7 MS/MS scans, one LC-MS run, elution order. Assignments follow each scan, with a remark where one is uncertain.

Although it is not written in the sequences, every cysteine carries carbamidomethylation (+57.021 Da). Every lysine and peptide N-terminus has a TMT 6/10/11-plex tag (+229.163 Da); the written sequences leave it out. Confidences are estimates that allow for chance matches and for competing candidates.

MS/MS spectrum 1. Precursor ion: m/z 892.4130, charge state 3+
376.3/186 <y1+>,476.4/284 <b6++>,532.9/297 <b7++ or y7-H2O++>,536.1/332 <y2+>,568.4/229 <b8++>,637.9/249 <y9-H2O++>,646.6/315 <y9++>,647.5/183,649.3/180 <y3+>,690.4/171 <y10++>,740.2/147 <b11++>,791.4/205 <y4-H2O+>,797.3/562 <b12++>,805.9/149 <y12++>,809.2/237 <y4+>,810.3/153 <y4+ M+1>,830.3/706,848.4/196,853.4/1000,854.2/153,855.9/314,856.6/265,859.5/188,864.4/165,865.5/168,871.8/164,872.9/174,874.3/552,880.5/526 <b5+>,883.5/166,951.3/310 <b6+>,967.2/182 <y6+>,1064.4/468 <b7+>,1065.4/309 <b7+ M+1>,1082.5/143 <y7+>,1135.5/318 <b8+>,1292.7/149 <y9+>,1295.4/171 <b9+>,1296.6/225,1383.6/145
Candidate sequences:
* CSCENAIACSPIDGTCICK as its M+1 isotope - very high, 99%
Explained intensity: 57%; Bonds covered: 13 of 18; Source protein: Platelet endothelial aggregation receptor 1 (Pear1, Q8VIK5); Position in protein: 449-467; Order not fixed by the main ion series: C1-N5, G14-T15

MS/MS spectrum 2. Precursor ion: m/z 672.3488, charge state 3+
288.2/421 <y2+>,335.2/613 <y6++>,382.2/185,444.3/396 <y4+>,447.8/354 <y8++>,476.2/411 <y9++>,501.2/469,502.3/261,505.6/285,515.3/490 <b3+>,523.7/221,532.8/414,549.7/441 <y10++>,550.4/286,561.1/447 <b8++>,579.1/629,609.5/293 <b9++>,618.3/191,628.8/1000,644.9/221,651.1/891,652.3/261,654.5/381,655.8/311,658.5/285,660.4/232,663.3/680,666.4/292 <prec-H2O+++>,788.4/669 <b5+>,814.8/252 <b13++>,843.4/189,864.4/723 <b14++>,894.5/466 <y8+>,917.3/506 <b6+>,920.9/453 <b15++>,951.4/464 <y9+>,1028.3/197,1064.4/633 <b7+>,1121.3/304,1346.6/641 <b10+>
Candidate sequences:
* N(deam)GICLEM(ox)GPQPQGVLR - high, 95%
Error: +3.3 ppm; Explained intensity: 53%; Bonds covered: 11 of 15; Source protein: N-acyl-aromatic-L-amino acid amidohydrolase (carboxylate-forming) (Acy3, Q91XE4); Position in protein: 172-187; Order not fixed by the main ion series: N1-I3, C4-L5, P11-Q12

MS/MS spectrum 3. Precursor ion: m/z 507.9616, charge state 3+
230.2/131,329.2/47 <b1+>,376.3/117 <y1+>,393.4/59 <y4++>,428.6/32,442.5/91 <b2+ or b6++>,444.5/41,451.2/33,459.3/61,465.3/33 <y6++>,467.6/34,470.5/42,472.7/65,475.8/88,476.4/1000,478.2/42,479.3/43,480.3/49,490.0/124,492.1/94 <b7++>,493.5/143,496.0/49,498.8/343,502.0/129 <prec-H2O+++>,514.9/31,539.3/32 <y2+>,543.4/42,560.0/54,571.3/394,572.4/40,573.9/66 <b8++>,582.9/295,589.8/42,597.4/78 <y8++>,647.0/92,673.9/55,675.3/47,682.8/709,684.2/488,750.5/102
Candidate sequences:
* VIEGSFVYK, carrying a sodium ion in place of a proton (+21.982 Da) at an undetermined site - low, 40%
* anything else - low, 60%

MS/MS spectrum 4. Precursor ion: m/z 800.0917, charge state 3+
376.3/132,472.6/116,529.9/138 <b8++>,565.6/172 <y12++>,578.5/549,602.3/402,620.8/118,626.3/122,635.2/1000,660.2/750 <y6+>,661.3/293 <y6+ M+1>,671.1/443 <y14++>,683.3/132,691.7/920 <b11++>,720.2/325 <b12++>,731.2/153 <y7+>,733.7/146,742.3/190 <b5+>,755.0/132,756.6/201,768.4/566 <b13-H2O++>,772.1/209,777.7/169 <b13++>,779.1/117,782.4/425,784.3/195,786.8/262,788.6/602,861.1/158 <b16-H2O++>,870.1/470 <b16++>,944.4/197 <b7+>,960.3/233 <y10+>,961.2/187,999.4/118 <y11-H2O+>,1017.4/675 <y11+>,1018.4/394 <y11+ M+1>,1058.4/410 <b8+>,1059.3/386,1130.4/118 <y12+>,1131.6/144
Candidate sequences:
* GQILTMANPIIGN(deam)GGAPDTTAR - low, 40%
* anything else - low, 60%

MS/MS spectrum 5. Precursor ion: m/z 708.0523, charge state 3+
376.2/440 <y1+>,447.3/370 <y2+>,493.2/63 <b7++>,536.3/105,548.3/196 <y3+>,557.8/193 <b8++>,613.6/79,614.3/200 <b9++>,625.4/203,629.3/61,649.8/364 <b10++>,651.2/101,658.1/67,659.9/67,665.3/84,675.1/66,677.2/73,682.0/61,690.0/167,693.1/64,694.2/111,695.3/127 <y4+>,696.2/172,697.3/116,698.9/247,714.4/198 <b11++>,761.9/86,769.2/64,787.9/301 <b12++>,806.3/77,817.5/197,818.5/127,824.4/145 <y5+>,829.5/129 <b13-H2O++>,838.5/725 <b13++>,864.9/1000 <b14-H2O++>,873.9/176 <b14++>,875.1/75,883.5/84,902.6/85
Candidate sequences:
* N(deam)QEQLAAELAEFTAK - low, 55%
* NQEQ(deam)LAAELAEFTAK - very low, 15%
* NQ(deam)EQLAAELAEFTAK - very low, 15%
* anything else - very low, 15%
The peaks do not settle the modification site.
Source protein: Radixin (Rdx, P26043); Position in protein: 413-427

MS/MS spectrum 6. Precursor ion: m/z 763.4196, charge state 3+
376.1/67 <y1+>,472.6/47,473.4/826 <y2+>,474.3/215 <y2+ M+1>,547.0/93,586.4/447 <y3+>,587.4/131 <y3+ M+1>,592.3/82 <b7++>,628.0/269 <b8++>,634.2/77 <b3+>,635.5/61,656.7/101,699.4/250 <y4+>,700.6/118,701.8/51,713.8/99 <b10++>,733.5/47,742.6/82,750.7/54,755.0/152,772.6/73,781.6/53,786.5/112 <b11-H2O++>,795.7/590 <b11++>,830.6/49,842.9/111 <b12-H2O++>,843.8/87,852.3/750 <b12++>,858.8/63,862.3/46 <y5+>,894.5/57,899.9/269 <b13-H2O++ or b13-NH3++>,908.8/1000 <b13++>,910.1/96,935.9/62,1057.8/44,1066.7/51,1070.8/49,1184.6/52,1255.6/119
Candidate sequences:
* YIQEFCLAN(deam)GYLLPK - moderate, 70%
* YIQ(deam)EFCLANGYLLPK - very low, 10%
* anything else - very low, 20%
The peaks do not settle the modification site.

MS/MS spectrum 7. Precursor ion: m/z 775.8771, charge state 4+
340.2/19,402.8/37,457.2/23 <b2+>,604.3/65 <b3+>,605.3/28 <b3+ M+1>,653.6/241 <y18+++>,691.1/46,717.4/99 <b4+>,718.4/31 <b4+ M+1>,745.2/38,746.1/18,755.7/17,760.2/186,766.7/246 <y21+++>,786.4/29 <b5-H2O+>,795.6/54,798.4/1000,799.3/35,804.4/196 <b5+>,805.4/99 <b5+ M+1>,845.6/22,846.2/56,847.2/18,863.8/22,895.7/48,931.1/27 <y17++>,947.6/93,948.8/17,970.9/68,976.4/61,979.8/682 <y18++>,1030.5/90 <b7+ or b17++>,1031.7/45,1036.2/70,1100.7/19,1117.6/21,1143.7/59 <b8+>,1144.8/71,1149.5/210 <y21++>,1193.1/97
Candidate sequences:
* LNFLSPELPAVAEFSTNETM(ox)GHSADR, carrying a sodium ion in place of a proton (+21.982 Da) at an undetermined site - low, 40%
* anything else - low, 60%

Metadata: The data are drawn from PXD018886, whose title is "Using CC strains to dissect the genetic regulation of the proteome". Sampled organism(s): Mus musculus. Sample conditions: material: liver; strain: Collaborative Cross inbred strains (mixed); mixed: 10 Collaborative Cross mice of both sexes plus pooled reference channel. Digest: trypsin. Instrument: Orbitrap Fusion Lumos; fragmentation: CID. Low-resolution MS/MS; allow 0.5 m/z on fragment masses.